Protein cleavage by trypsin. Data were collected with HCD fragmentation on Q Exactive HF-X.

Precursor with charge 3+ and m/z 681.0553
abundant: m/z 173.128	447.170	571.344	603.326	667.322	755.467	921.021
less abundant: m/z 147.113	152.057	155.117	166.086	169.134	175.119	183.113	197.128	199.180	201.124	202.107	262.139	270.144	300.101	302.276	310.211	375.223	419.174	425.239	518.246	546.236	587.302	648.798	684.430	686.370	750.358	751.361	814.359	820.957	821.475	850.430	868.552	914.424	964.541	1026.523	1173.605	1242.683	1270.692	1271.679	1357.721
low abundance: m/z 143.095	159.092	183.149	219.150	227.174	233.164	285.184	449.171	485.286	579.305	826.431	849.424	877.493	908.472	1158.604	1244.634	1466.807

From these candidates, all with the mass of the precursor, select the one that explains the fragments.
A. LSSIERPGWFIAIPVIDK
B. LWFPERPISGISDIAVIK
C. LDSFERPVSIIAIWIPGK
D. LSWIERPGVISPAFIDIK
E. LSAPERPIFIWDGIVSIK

LSSIERPGWFIAIPVIDK, choice A.

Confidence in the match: very strong, 99%
Interpreted peaks: 571.344: y5+ | 173.128: a2+ | 755.467: y7+ | 921.021: y16++ | 964.541: y17++ | 375.223: y3+ | 201.124: b2+ | 262.139: y2+ | 425.239: int PVID | 197.128: int PV | 1173.605: b10+ | 1357.721: b12+ | 868.552: y8+ | 270.144: b3-H2O+ | 310.211: int IPV | 684.430: y6+ | 147.113: y1+ | 820.957: y14++ | 686.370: b6+ | 1026.523: b9+ | 587.302: b10++ | 183.113: b2-H2O+ | 169.134: int PV-CO | 159.092: W immonium | 877.493: y15++